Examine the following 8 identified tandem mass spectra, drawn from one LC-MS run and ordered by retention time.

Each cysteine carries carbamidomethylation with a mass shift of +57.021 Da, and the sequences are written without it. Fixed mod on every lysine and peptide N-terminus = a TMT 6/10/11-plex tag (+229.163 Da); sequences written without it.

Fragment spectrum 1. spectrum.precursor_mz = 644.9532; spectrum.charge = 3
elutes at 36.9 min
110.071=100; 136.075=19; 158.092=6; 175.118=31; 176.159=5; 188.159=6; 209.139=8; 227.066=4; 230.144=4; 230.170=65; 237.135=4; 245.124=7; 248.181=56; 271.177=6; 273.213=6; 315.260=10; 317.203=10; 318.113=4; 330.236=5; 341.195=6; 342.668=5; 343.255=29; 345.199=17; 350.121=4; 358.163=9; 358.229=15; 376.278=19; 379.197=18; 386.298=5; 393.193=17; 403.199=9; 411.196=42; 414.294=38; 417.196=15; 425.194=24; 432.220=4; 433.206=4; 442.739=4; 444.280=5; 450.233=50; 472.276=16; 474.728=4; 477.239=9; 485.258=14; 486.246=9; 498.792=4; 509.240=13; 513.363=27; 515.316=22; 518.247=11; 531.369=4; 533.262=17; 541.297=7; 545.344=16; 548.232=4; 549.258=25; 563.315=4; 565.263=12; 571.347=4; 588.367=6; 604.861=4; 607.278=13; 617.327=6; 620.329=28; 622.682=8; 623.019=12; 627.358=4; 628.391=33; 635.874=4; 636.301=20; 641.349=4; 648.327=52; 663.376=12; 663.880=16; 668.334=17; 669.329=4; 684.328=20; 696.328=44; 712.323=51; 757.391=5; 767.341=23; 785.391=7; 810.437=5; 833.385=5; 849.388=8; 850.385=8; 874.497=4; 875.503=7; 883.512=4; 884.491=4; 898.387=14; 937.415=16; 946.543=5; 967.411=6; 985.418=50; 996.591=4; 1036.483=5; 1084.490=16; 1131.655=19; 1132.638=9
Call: DM(+15.99)GYHVSMMADSTSR - confident, 99%
Assignments: 110.071 Imm-H | 230.170 tag ion | 648.327 b4-CH4SO+ | 712.323 b4+ | 450.233 y4+ | 985.418 y9+ | 175.118 y1+ | 549.258 b3+ | 425.194 b5++ | 767.341 y7+ | 684.328 a4+ | 636.301 y6+ | 136.075 Imm-Y | 345.199 b1+ | 1084.490 y10+ | 898.387 y8+ | 485.258 b3-CH4SO+ | 509.240 b7-H2O++ | 565.263 y5+ | 518.247 b7++ | 317.203 a1+ | 850.385 b5+ M+1 | 849.388 b5+ | 245.124 y2-NH3+ | 967.411 y9-H2O+ | 158.092 y1-NH3+ | 474.728 b6++ | 433.206 y4-NH3+ | 350.121 internal SMM | 318.113 internal MAD | 548.232 y5-NH3+ | 432.220 y4-H2O+

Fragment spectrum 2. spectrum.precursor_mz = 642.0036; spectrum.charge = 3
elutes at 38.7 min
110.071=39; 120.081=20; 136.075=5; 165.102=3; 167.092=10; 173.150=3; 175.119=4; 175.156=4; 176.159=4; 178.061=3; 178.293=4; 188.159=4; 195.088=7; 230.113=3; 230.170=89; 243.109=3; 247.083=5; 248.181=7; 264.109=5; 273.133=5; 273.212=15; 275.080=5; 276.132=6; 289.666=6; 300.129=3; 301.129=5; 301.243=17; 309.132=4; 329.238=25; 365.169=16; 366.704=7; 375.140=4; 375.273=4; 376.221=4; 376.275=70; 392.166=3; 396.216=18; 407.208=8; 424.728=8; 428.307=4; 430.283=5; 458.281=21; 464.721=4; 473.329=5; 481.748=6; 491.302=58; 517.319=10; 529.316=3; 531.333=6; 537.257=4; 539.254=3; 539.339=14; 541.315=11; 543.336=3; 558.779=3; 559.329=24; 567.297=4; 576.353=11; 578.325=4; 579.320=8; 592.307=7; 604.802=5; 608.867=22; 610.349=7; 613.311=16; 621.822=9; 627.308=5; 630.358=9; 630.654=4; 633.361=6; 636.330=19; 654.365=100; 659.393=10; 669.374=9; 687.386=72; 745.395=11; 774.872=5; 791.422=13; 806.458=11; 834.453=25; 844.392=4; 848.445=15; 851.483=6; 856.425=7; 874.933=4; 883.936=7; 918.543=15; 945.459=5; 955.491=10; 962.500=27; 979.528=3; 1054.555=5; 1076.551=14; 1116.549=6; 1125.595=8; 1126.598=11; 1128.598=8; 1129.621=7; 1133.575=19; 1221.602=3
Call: VETQFQNGHYDK - confident, 99%
Assignments: 654.365 y3+ | 230.170 tag ion | 687.386 b4+ | 376.275 y1+ | 491.302 y2+ | 110.071 Imm-H | 962.500 precursor++ | 834.453 b5+ | 329.238 b1+ | 559.329 b3+ | 458.281 b2+ | 120.081 Imm-F | 636.330 precursor-NH3+++ | 1133.575 b8+ | 396.216 y4++ | 301.243 a1+ | 848.445 y5+ | 1076.551 b7+ | 791.422 y4+ | 541.315 b3-H2O+ | 806.458 a5+ | 659.393 a4+ | 167.092 internal GH-CO | 669.374 b4-H2O+ | 424.728 y5++ | 195.088 internal GH | 276.132 internal QF | 1116.549 b8-NH3+ | 481.748 y6++ | 531.333 a3+ | 430.283 a2+ | 273.133 internal HY-CO | 627.308 b9-NH3++ | 301.129 internal HY | 945.459 y6-NH3+ | 774.872 b11++ | 136.075 Imm-Y | 309.132 internal NGH | 243.109 internal QN | 300.129 internal QNG | 230.113 internal TQ

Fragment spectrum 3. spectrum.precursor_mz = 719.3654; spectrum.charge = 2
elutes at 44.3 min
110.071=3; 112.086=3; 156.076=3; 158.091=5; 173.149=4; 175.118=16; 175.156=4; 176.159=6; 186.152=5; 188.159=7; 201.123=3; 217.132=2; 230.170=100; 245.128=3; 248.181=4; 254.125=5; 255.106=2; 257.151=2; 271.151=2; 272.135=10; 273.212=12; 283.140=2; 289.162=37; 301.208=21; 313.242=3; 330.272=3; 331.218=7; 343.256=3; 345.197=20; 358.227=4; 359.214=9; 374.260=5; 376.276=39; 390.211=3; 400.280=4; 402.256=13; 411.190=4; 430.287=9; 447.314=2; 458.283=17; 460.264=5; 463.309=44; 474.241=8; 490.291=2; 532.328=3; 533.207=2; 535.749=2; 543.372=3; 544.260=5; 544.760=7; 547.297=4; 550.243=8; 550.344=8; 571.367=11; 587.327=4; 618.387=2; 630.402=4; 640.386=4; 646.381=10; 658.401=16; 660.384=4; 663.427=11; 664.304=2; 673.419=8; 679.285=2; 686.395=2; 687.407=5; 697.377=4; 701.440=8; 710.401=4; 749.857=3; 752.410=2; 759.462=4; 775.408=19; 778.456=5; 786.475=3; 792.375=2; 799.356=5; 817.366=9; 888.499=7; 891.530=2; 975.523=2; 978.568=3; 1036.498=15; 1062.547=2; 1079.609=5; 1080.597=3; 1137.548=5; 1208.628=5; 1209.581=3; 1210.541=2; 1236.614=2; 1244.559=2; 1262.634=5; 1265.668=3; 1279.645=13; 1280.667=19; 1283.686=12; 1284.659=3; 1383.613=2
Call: ATPFIECSGAR - fairly confident, 90%
Assignments: 230.170 tag ion | 301.208 b1+ | 175.118 y1+ | 1036.498 y9+ | 402.256 b2+ | 273.212 a1+ | 646.381 b4+ | 550.243 y5+ | 888.499 b6+ | 374.260 a2+ | 158.091 y1-NH3+ | 1137.548 y10+ | 759.462 b5+ | 390.211 y4+ | 112.086 Imm-R-NH3 | 679.285 y6+ | 792.375 y7+ | 618.387 a4+ | 533.207 y5-NH3+

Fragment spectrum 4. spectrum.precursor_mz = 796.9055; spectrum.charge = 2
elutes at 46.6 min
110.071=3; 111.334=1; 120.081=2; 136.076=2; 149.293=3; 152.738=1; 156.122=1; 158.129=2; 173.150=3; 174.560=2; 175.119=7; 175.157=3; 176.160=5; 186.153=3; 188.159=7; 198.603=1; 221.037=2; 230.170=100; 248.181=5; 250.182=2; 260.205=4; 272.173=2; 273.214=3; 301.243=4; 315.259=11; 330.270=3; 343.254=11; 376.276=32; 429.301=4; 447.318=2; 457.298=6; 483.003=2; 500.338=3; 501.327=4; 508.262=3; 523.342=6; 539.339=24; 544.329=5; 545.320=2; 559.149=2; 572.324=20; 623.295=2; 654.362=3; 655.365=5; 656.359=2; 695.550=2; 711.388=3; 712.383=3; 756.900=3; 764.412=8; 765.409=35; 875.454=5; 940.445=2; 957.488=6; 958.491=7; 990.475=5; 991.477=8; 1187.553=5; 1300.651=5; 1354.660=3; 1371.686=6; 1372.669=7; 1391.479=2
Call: LNDM(+15.99)YGDYK - confident, 99%
Assignments: 230.170 tag ion | 376.276 y1+ | 539.339 y2+ | 572.324 b3+ | 343.254 b1+ | 315.259 a1+ | 958.491 y6-CH4SO+ M+1 | 957.488 y6-CH4SO+ | 457.298 b2+ | 990.475 b7-CH4SO+ | 544.329 a3+ | 655.365 b4-CH4SO+ | 429.301 a2+ | 654.362 y3+ | 711.388 y4+ | 136.076 Imm-Y

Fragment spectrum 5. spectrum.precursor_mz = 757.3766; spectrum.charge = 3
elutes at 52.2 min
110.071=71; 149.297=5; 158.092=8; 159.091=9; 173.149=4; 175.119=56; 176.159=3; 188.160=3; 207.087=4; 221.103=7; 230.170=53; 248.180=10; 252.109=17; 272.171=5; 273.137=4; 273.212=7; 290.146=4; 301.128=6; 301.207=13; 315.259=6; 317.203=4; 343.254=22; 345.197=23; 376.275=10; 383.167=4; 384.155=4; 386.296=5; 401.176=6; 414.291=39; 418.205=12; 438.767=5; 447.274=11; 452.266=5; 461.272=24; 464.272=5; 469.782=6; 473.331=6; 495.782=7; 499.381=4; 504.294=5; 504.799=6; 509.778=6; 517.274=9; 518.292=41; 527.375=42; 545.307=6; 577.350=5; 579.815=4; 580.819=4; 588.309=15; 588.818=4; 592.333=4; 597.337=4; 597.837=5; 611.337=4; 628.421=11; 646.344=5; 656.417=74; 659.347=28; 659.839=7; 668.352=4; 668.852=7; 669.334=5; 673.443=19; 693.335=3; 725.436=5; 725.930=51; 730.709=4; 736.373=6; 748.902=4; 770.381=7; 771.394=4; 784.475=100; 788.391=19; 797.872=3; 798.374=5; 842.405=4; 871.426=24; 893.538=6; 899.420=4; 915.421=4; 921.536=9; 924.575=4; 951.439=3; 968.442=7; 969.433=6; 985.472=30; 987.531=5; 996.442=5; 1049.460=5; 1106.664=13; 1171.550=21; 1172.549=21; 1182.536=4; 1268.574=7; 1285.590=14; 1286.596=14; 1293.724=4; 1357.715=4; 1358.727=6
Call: LALEQHNWNM(+15.99)EAAVQDR - confident, 99%
Assignments: 784.475 b5+ | 656.417 b4+ | 110.071 Imm-H | 175.119 y1+ | 230.170 tag ion | 527.375 b3+ | 518.292 b7++ | 414.291 b2+ | 985.472 y9-CH4SO+ | 659.347 y6+ | 461.272 b6++ | 871.426 y8-CH4SO+ | 343.254 b1+ | 1172.549 y10-CH4SO+ M+1 | 1171.550 y10-CH4SO+ | 788.391 y7+ | 252.109 internal HN | 588.309 y5+ | 1286.596 y11-CH4SO+ M+1 | 1285.590 y11-CH4SO+ | 418.205 y3+ | 628.421 a4+ | 921.536 b6+ | 159.091 Imm-W | 517.274 y4+ | 158.092 y1-NH3+ | 770.381 y7-H2O+ | 659.839 b9-NH3++ | 401.176 y3-NH3+ | 315.259 a1+ | 301.128 internal NW | 509.778 b7-NH3++ | 893.538 a6+ | 1049.460 y9+ | 452.266 b6-H2O++ | 798.374 b11-NH3++ M+1 | 386.296 a2+ | 499.381 a3+ | 611.337 b8++ | 668.352 b9++ | 290.146 y2+ | 797.872 b11-NH3++

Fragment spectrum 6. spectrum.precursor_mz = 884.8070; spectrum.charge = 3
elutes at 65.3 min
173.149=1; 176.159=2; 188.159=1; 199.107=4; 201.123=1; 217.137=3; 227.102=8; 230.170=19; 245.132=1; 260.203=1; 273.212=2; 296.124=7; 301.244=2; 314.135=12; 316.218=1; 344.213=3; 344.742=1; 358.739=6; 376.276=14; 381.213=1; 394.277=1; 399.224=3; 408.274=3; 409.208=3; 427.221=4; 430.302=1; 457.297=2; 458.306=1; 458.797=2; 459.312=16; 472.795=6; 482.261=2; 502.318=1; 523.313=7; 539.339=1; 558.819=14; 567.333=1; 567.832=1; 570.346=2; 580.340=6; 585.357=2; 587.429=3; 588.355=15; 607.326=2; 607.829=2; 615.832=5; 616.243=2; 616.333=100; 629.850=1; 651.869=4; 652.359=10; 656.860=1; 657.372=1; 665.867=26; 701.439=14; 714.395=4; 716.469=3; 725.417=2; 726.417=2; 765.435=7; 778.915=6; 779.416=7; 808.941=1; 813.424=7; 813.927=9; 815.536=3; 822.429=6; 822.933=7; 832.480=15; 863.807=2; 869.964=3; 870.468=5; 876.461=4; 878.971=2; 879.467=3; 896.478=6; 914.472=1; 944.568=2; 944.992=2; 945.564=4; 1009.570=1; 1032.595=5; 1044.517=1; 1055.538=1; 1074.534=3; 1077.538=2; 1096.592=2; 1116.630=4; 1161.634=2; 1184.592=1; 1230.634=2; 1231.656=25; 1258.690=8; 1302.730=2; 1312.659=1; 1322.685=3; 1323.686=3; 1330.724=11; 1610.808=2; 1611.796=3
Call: KEVEGDDVPESIMLEM(+15.99)K - confident, 99%
Assignments: 616.333 b7++ | 665.867 b8++ | 1231.656 b7+ | 230.170 tag ion | 459.312 y2-CH4SO+ | 832.480 y5-CH4SO+ | 588.355 y3-CH4SO+ | 376.276 y1+ | 701.439 y4-CH4SO+ | 558.819 b6++ | 314.135 internal PES | 1330.724 b8+ | 652.359 y3+ | 813.927 b11-H2O++ M+1 | 227.102 internal PE | 1258.690 y9-CH4SO+ | 296.124 internal PES-H2O | 523.313 y2+ | 813.424 b11-H2O++ | 765.435 y4+ | 822.933 b11++ M+1 | 779.416 b10++ M+1 | 778.915 b10++ | 472.795 b4++ | 358.739 b2++ | 822.429 b11++ | 896.478 y5+ | 1032.595 y7-CH4SO+ | 870.468 b12-NH3++ | 714.395 b9++ | 945.564 y6-CH4SO+ | 199.107 internal PE-CO | 1116.630 b6+ | 427.221 internal PESI | 587.429 b1+ | 869.964 b12-H2O++ | 1323.686 y9+ M+1 | 716.469 b2+ | 408.274 b3++ | 1322.685 y9+ | 217.137 internal IM-CO | 879.467 b12++ M+1 | 815.536 b3+ | 1161.634 y8-CH4SO+ | 607.829 b7-H2O++ M+1 | 607.326 b7-H2O++ | 1302.730 a8+ | 1096.592 y7+ | 878.971 b12++ | 201.123 internal SI | 245.132 internal IM | 1009.570 y6+ | 656.860 b8-H2O++

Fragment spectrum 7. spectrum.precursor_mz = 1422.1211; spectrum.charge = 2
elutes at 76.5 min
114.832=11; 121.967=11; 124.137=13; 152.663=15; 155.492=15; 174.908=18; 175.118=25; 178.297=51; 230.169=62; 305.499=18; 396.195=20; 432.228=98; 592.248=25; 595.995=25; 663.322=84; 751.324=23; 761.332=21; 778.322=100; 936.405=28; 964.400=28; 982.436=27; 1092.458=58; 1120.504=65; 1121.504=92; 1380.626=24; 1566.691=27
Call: SDCGEWQWSVCVPTSGDCGLGTR - fairly confident, 90%
Assignments: 778.322 b5+ | 432.228 b2+ | 663.322 y6+ | 1120.504 y11+ | 230.169 tag ion | 1092.458 b7+ | 964.400 b6+ | 936.405 a6+ | 175.118 y1+

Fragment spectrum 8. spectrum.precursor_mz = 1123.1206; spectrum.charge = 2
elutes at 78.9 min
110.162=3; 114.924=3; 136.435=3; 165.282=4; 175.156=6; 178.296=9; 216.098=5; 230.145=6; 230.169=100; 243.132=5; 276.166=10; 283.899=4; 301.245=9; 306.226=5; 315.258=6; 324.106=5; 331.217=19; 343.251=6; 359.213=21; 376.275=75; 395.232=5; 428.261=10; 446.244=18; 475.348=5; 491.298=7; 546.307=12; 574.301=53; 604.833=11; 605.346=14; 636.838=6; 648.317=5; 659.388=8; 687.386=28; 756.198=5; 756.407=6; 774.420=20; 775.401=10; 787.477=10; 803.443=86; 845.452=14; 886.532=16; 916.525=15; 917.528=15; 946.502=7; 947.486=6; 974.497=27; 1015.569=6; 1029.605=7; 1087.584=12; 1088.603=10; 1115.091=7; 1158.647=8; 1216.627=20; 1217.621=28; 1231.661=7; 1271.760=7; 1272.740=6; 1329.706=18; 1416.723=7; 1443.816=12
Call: ESQISAEIELLPTNDK - confident, 99%
Assignments: 230.169 tag ion | 803.443 y5+ | 376.275 y1+ | 574.301 b3+ | 1217.621 b9+ M+1 | 687.386 b4+ | 974.497 b7+ | 359.213 b1+ | 1216.627 b9+ | 774.420 b5+ | 331.217 a1+ | 1329.706 b10+ | 446.244 b2+ | 917.528 y6+ M+1 | 916.525 y6+ | 845.452 b6+ | 605.346 y3+ | 1087.584 b8+ | 546.307 a3+ | 659.388 a4+ | 1158.647 y8+ | 1029.605 y7+ | 946.502 a7+ | 491.298 y2+ | 756.407 b5-H2O+ | 243.132 internal EI | 216.098 internal SQ

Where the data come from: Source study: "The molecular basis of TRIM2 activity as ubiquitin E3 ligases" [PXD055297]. Species in the dataset: Homo sapiens and Mus musculus. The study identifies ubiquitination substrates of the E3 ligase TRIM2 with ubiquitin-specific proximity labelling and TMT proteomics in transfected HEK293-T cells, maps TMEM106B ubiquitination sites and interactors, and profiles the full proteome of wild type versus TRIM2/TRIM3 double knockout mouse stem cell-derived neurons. The protease here was trypsin. MS/MS fragmentation: HCD.